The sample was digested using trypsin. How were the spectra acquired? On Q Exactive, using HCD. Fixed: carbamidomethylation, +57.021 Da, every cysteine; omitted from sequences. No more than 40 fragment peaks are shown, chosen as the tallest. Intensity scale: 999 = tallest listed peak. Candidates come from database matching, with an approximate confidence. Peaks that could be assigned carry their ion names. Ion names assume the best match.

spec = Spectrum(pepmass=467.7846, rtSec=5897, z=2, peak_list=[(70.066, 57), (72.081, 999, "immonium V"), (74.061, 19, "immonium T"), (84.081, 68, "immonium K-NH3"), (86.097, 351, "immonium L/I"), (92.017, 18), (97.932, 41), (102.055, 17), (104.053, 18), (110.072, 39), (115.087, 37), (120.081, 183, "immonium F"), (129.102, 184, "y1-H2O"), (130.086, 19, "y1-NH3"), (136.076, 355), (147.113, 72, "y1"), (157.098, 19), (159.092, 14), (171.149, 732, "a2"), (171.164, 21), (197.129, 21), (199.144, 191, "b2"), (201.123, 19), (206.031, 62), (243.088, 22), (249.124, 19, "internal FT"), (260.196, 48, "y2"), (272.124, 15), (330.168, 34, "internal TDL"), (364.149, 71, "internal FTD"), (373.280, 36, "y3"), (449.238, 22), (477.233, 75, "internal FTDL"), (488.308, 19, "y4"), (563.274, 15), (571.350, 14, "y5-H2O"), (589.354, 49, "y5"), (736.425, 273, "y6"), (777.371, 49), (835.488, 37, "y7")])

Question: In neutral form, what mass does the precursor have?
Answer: Result 933.555 Da; calc: (m/z − 1.00728) × 2.

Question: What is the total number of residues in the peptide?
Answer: It contains 8 residues.

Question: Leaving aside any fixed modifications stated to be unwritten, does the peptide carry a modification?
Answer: No reportable modification.

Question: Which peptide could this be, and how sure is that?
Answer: {"VVFTDLLK": "99%"}

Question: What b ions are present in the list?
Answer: b2.